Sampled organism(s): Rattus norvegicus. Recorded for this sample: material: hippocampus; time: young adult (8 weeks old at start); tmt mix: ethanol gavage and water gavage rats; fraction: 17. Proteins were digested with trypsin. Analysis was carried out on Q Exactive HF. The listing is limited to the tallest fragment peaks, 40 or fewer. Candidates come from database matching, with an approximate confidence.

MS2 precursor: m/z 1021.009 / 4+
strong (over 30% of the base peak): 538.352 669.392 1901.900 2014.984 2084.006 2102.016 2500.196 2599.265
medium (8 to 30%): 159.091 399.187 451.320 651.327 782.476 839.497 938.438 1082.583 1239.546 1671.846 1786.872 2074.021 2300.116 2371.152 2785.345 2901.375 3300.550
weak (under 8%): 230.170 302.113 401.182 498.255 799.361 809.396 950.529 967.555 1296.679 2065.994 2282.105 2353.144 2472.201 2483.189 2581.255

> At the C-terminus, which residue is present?
Lysine, symbol K.

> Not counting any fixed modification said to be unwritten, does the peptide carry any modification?
The answer is yes: a TMTpro tag on the N-terminus, a TMTpro tag on K10 and a TMTpro tag on K29.

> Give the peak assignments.
451.320 is y1 +K[+304.2071]; 538.352 is y2 +S; 669.392 is y3 +M; 782.476 is y4 +L; 839.497 is y5 +G; 967.555 is y6 +Q; 1082.583 is y7 +D; 1296.679 is y9 +DV; 651.327 is b4; 809.396 is b6 +GT; 938.438 is b7 +E; 1239.546 is b9 +WD; 1671.846 is b10 +K[+304.2071]; 1786.872 is b11 +D; 1901.900 is b12 +D; 2014.984 is b13 +L; 2102.016 is b14 +S; 2300.116 is b16 +PT; 2371.152 is b17 +A; 2500.196 is b18 +E; 2599.265 is b19 +V; 2785.345 is b20 +W; 950.529 is y6-NH3; 2084.006 is b14-H2O; 2282.105 is b16-H2O; 2353.144 is b17-H2O; 2483.189 is b18-NH3; 2581.255 is b19-H2O; 2074.021 is a14; 2472.201 is a18; 302.113 is internal-WD; 399.187 is internal-PTAE; 401.182 is internal-VWD; 498.255 is internal-PTAEV; 159.091 is imm(W)

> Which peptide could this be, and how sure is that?
[+304.2071]-SSGDGTEWDK[+304.2071]DDLSPTAEVWDVDQGLMSK[+304.2071] (confident)

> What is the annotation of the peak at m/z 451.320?
m/z 451.320 represents y1, namely the last residue (K), charge 1+.

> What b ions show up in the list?
b4, b6, b7, b9, b10, b11, b12, b13, b14, b16, b17, b18, b19 and b20.